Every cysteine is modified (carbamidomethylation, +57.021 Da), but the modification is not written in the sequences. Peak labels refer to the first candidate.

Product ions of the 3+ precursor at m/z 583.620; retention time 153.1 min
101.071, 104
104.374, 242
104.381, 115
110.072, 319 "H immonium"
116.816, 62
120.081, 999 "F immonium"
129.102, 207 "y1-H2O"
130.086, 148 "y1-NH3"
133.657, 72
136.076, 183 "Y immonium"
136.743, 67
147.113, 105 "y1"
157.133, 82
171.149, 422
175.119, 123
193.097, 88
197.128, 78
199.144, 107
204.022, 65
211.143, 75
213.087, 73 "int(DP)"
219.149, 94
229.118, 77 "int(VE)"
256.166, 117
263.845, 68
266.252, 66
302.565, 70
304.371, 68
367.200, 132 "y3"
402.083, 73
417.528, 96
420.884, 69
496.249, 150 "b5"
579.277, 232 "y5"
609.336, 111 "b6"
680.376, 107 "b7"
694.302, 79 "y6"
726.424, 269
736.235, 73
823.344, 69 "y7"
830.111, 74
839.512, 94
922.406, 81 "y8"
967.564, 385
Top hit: HGTTVIAFVEDPDGYK
How sure: 0.99
Lower-ranked matches: none in contention
Modified residues: none
Calculated monoisotopic mass: 1747.8417 Da
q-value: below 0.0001
Protein match: Lactoylglutathione lyase (gloA, A0ABR4RBZ3)
Protein positions: 105-120
Neutral mass: 1747.838 Da
Stretches of unproven order: H1-V5, P12-D13, G14-Y15
Looks chimeric with: VVGALGQVLGPR/2 at m/z 583.35, with 175.119 (y1), 199.144 (b2), 256.166 (b3), 726.424 (y7), 839.512 (y8), 967.564 (y10)

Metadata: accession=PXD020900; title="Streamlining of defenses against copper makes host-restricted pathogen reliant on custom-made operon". Material from Bordetella bronchiseptica was analysed. Proteolytic enzyme: trypsin. MS used: Q Exactive.